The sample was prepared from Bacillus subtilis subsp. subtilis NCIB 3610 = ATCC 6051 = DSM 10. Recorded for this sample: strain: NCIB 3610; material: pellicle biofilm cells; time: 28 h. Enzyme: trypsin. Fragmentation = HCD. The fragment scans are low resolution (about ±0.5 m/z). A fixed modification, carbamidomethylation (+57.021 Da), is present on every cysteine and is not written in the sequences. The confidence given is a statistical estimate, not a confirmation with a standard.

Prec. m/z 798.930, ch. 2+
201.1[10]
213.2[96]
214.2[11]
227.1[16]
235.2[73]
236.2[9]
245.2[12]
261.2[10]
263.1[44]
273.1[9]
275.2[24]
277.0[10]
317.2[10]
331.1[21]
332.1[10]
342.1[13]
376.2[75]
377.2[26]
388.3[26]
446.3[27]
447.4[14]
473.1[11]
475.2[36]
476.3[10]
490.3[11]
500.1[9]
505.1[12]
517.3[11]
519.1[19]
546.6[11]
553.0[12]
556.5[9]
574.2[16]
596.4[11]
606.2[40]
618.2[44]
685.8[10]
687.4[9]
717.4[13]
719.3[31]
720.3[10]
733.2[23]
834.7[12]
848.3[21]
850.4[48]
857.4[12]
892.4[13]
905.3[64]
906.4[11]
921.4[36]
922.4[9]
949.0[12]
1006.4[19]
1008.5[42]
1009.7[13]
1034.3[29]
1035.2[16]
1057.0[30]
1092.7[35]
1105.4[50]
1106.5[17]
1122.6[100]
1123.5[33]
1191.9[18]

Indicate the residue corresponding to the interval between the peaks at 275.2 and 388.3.
The interval measures 113.1 and matches leucine or isoleucine (L/I), residue mass 113.1.

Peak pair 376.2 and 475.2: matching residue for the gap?
The gap is 99.0, which matches valine (V), residue mass 99.1.

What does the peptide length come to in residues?
It has 15 residues.

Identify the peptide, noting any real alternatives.
IVYVNSAMLSMLGAK, 99%

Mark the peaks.
201.1 [y2-NH3]; 213.2 [b2]; 275.2 [y3]; 376.2 [b3]; 377.2 [b3 isotope]; 388.3 [y4]; 475.2 [b4]; 476.3 [b4 isotope]; 519.1 [y5]; 606.2 [y6]; 719.3 [y7]; 720.3 [y7 isotope]; 850.4 [y8]; 921.4 [y9]; 922.4 [y9 isotope]; 1008.5 [y10]; 1122.6 [y11]; 1123.5 [y11 isotope]

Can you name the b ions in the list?
b2, b3 and b4.

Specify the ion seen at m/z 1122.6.
The peak at m/z 1122.6 is y11: the last 11 residues (NSAMLSMLGAK), charge 1+.

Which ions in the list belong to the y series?
y3, y4, y5, y6, y7, y8, y9, y10 and y11.

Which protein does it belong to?
Sporulation kinase A (kinA, P16497), residues 164 to 178.